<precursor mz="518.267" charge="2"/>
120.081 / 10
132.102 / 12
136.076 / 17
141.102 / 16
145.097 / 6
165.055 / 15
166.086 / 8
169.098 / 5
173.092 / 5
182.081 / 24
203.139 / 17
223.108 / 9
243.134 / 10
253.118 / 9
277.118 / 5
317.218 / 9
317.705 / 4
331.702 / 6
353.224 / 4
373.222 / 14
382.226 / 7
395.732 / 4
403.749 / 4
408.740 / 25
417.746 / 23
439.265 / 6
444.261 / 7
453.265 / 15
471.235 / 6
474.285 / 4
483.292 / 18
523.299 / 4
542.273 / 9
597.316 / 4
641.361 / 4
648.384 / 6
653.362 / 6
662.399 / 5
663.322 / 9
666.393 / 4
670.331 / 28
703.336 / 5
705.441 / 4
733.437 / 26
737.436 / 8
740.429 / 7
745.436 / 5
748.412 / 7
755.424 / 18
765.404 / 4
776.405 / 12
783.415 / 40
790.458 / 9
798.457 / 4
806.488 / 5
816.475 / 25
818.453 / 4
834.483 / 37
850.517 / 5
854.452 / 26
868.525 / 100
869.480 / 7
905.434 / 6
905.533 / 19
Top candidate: SVFHAQLAY 99%
PTMs: none
Elemental formula: C49H70N12O13
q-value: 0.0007
From protein: Serine/threonine-protein phosphatase 2A 56 kDa regulatory subunit beta isoform (PPP2R5B, Q15173)
Protein positions: 292-300
Measured neutral mass: 1034.519 Da
Residues whose order the peaks leave open: S1-H4
Fragment assignments: 120.081 imm(F), 136.076 imm(Y), 169.098 b2-H2O, 182.081 y1, 253.118 y2, 471.235 b4, 542.273 b5, 670.331 b6, 755.424 a7, 765.404 b7-H2O, 783.415 b7, 854.452 b8
Further peaks fit a co-eluting peptide: APPRTPLTAL (2+, m/z 518.81): 132.102 y1, 203.139 y2, 523.299 b5, 733.437 b7, 834.483 b8, 868.525 y8

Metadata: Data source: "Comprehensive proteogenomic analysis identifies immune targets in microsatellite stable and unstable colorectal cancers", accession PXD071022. The sample analysed here came from Homo sapiens. Recorded for this sample: material: primary tumor tissue (colon); clinical group: colorectal adenocarcinoma; extract: HLA class I peptides (W6/32 immunoprecipitation). There was no protease digestion in this experiment. Run on Orbitrap Ascend.